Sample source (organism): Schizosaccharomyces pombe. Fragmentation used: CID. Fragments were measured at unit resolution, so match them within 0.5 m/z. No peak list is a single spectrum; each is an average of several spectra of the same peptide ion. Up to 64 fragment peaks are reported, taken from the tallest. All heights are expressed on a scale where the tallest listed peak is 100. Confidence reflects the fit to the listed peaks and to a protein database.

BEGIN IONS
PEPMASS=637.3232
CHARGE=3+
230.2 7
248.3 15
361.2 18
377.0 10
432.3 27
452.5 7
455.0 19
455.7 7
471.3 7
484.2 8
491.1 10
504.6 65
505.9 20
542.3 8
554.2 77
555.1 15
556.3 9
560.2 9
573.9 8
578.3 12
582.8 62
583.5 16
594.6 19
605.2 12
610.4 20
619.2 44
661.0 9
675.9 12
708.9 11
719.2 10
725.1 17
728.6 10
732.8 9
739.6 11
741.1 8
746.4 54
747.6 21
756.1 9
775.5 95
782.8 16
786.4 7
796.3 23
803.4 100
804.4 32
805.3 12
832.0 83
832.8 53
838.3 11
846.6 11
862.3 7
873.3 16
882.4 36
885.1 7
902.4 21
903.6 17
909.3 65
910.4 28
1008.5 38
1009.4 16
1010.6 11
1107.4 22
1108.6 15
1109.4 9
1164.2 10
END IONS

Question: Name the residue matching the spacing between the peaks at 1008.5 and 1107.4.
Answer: The match is valine (V): gap 98.9, residue mass 99.1.

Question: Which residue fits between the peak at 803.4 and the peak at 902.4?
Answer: Observed difference: 99.0. Matching residue: valine (V). Residue mass: 99.1.

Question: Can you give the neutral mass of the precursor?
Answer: Mass (neutral) 1908.948 Da, computed as (m/z − 1.00728) × 3.

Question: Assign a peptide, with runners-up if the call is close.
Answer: M[+15.9949]APM[+15.9949]DFAIVVGWQAITK (secure, 99%)

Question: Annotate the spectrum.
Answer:
ion	m/z
y7	803.4
b14²⁺	775.5
b15²⁺	832.0
b10²⁺	554.2
b9²⁺	504.6
b8	909.3
b11²⁺	582.8
y6	746.4
b9	1008.5
b16²⁺ or y16²⁺	882.4
y7 isotope	804.4
b8 isotope	910.4
y4	432.3
b7	796.3
b10	1107.4
y8	902.4
y6 isotope	747.6
y3	361.2
b6	725.1
b9 isotope	1009.4
b10 isotope	1108.6
y2	248.3
b12²⁺	675.9
b5	578.3
y15²⁺	846.6
y5 or b5-H2O	560.2
b11-H2O²⁺	573.9
y5-H2O	542.3
y7-NH3	786.4
y2-H2O	230.2

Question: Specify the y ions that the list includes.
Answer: y2, y3, y4, y6, y7, y8 and y15.

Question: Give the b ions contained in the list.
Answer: b5, b6, b7, b8, b9, b10, b11, b12, b14 and b15.

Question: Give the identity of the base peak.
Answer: m/z 803.4 corresponds to y7, i.e. the last 7 residues (GWQAITK), charge 1+.